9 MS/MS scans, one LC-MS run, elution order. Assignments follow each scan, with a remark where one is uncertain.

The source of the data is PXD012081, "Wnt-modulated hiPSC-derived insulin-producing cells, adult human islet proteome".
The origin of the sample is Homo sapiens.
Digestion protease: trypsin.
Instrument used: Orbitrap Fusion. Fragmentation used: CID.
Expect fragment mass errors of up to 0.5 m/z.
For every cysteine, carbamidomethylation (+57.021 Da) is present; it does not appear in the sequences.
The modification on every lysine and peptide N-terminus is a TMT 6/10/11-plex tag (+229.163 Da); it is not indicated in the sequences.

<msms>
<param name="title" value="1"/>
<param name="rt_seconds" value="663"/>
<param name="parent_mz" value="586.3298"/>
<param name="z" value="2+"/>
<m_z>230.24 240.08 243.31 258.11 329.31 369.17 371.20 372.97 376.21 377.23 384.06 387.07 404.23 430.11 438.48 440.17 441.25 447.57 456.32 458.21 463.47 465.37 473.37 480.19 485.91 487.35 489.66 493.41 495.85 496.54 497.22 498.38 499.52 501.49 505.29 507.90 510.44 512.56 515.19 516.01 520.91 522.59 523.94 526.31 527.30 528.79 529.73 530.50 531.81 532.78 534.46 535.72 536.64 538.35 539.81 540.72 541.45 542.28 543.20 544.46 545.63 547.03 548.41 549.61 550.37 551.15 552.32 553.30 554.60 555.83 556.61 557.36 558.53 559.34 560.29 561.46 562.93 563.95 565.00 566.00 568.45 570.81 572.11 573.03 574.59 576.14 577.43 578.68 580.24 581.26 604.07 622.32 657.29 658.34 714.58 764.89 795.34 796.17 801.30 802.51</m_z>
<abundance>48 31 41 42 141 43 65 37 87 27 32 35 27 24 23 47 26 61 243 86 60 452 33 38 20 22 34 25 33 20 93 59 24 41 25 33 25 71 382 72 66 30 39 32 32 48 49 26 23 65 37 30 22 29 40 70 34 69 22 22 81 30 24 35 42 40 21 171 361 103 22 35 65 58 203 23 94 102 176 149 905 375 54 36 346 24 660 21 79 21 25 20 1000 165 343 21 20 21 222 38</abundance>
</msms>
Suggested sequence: unassigned

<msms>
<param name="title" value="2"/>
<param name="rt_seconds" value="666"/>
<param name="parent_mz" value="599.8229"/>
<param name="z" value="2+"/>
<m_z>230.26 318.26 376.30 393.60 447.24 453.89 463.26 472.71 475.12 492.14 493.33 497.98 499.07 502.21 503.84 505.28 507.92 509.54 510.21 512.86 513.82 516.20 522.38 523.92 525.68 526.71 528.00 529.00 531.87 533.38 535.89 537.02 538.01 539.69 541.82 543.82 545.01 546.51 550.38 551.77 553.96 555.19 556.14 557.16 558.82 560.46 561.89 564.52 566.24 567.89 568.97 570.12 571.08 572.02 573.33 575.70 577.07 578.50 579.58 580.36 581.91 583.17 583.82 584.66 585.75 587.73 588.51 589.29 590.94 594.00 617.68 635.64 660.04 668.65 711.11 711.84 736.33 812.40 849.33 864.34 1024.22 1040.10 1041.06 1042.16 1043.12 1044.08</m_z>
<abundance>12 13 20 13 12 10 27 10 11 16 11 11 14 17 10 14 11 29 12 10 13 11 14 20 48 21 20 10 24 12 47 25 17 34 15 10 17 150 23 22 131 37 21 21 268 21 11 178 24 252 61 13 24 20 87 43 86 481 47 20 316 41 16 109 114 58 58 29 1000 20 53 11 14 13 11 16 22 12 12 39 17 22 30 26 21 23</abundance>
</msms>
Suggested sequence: unassigned

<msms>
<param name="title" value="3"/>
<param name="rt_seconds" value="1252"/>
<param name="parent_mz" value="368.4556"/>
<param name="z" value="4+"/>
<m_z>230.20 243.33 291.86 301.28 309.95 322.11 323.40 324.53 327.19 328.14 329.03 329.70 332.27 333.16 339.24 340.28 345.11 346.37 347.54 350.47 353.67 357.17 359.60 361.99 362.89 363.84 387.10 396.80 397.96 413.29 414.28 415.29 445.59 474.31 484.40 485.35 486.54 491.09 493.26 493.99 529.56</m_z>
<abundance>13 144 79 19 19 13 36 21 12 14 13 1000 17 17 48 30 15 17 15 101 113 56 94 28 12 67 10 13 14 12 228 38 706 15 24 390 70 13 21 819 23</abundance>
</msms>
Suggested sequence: ALAPPDVHHER (high)
Mods: only the fixed ones
Residues the ladder does not order: A1-L2, P5-D6, V7-R11
Peak identities:
  339.24 y5^2+
  445.59 y7^2+
  493.99 y8^2+
  329.70 y8^3+
  529.56 y9^2+
  414.28 b2
  485.35 b3
  243.33 b3^2+
  415.29 b2 iso1
  486.54 b3 iso1

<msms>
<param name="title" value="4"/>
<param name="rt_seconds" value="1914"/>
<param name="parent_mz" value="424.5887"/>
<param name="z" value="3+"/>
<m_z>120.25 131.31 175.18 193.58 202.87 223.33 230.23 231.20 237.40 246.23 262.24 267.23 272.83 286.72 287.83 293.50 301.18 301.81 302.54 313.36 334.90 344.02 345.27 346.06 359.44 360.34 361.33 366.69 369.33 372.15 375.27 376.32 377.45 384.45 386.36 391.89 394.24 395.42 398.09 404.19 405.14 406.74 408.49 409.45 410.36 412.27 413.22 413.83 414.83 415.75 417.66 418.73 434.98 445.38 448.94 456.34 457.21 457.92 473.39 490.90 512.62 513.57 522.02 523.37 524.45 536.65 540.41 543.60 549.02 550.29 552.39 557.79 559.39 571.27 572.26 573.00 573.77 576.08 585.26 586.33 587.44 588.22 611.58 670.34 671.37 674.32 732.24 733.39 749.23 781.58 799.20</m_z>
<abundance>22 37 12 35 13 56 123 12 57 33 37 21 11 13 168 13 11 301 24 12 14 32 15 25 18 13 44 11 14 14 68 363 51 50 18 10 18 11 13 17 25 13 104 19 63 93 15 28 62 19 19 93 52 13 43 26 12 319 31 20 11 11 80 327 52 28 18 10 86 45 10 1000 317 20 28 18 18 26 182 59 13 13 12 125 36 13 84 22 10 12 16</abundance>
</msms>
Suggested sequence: unassigned

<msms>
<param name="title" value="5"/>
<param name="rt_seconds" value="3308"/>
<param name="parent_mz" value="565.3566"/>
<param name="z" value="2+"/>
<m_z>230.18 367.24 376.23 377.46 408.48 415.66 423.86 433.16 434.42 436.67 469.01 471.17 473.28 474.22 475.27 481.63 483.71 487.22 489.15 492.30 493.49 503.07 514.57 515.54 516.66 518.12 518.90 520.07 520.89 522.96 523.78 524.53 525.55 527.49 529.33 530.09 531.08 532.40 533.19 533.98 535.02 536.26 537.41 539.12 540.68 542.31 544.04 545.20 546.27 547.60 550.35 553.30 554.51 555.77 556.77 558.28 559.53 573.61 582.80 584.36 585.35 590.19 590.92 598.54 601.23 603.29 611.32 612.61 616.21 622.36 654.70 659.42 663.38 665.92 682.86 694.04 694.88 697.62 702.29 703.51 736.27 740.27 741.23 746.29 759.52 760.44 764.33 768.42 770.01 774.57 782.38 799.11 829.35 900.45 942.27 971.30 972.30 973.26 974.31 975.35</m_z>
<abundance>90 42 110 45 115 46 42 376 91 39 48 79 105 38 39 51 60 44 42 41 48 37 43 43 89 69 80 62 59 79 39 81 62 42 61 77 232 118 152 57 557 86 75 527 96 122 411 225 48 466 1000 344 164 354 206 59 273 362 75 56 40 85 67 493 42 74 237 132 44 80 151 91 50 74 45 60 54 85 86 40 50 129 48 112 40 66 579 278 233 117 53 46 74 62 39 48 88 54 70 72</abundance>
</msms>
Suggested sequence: unknown

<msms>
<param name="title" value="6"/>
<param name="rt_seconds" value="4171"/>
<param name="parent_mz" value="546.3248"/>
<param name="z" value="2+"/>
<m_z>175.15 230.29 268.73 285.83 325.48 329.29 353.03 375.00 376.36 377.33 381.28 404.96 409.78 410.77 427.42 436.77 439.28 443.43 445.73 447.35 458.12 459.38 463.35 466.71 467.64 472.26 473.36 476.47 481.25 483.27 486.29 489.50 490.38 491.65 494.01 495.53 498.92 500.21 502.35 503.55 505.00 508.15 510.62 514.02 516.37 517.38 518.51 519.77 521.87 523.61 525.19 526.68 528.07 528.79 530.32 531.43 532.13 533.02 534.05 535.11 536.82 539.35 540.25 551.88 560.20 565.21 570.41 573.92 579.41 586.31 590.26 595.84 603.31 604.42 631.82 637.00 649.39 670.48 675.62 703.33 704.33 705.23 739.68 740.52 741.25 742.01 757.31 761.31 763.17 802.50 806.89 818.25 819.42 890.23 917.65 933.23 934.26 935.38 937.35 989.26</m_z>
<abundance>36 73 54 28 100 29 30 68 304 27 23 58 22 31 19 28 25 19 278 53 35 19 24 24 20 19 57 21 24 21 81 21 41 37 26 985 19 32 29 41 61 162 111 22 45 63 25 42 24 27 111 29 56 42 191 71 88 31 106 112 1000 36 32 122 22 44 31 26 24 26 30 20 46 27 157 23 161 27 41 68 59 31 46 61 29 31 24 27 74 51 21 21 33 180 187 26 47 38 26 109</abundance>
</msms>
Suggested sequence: no peptide assigned

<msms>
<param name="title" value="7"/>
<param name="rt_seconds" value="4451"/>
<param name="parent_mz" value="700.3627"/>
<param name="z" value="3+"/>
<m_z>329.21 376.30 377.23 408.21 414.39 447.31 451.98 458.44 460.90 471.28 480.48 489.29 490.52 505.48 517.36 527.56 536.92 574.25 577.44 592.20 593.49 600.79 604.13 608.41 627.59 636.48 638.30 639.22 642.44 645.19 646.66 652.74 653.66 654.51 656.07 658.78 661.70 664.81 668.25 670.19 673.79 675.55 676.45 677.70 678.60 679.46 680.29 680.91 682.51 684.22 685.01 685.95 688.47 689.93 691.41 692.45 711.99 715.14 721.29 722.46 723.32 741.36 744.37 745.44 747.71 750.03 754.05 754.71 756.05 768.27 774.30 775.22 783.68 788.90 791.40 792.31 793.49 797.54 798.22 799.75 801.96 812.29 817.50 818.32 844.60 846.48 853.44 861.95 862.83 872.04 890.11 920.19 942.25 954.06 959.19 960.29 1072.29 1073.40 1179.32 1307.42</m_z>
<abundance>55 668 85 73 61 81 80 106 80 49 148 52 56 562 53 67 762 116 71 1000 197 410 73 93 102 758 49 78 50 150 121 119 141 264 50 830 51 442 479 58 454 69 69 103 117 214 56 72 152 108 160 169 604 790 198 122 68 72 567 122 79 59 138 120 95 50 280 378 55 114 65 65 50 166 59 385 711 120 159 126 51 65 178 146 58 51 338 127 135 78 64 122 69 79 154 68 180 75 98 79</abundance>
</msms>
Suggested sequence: M(+15.99)ISDDNWSLLSSEK (very high)
Mods: oxidation on M1
Residues the ladder does not order: I2-S3, D4-L9
Peak identities:
  376.30 y1
  505.48 y2
  592.20 y3
  679.46 y4
  792.31 y5
  861.95 y13^2+
  577.44 b3
  654.51 b9^2+
  754.71 b11^2+
  798.22 b12^2+
  862.83 b13^2+
  788.90 b12-H2O^2+
  680.29 y4 iso1

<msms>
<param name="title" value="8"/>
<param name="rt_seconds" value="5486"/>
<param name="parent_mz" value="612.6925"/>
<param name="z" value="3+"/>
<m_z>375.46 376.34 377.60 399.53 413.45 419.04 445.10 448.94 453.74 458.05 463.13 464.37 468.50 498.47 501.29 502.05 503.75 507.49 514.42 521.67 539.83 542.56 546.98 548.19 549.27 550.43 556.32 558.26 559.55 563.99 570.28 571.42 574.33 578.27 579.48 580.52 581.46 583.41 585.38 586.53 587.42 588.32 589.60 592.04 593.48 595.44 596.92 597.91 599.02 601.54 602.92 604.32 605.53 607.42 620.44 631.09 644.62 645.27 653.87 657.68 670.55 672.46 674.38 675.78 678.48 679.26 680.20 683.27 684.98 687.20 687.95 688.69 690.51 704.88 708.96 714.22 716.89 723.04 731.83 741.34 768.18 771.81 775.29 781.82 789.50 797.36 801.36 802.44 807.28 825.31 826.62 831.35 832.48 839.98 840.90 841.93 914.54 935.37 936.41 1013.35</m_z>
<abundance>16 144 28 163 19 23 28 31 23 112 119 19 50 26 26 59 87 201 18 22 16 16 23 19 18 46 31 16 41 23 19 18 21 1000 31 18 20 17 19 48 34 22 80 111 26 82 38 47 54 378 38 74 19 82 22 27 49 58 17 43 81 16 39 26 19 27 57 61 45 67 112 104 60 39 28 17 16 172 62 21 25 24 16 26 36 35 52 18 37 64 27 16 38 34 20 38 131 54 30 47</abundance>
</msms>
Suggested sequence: no reliable match

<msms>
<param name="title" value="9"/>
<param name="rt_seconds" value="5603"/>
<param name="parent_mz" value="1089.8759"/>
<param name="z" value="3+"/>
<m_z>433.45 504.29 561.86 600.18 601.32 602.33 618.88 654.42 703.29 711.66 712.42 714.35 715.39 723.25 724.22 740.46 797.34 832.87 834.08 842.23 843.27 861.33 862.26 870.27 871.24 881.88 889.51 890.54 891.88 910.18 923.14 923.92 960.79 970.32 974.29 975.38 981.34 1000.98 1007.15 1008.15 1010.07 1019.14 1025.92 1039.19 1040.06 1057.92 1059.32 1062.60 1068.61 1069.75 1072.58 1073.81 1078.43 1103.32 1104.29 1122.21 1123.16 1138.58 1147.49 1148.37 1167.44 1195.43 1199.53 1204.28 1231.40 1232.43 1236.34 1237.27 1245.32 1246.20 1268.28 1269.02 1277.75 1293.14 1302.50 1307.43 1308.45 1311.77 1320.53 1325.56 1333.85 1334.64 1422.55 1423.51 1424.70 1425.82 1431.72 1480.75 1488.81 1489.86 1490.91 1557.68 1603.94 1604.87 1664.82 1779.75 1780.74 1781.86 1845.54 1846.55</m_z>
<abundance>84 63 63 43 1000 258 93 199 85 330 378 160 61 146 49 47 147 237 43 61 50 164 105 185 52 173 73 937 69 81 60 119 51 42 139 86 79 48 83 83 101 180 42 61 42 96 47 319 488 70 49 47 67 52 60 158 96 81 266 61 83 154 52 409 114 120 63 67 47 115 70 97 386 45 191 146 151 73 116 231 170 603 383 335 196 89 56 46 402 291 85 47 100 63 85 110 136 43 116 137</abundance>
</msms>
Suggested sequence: unknown